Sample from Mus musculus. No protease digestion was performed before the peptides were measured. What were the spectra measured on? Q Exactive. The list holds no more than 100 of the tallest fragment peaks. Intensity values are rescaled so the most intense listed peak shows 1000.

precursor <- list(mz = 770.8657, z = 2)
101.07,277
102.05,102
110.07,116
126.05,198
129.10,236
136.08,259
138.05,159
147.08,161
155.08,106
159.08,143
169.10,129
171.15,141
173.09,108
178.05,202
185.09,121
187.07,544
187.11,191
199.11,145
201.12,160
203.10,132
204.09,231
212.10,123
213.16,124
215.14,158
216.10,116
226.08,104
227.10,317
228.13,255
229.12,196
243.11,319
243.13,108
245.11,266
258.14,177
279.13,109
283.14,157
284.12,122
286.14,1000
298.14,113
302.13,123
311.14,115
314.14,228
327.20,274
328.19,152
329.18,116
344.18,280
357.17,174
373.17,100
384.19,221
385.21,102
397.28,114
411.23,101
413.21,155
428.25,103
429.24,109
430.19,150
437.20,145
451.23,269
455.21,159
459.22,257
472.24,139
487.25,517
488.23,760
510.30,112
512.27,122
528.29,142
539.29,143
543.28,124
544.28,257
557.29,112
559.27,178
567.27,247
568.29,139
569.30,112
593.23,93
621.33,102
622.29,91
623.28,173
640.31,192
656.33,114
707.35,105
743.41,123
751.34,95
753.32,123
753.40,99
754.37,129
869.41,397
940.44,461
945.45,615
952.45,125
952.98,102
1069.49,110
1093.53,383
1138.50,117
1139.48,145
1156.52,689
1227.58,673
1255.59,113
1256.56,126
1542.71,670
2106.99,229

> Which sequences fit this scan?
GEVVSEATQQQHEV (99%)

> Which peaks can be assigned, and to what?
  384.19 y3
  640.31 y5
  869.41 y7
  940.44 y8
  1069.49 y9
  1156.52 y10
  1255.59 y11
  187.07 b2
  286.14 b3
  472.24 b5
  229.12 y2-H2O
  622.29 y5-H2O
  751.34 y6-NH3
  1138.50 y10-H2O
  1139.48 y10-NH3
  159.08 a2
  258.14 a3
  284.12 int. EAT-H2O
  302.13 int. EAT
  430.19 int. EATQ
  101.07 imm Q
  102.05 imm E
  110.07 imm H

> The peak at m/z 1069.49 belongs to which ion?
The ion observed at m/z 1069.49 is y9. It represents the last 9 residues (EATQQQHEV), charge 1+.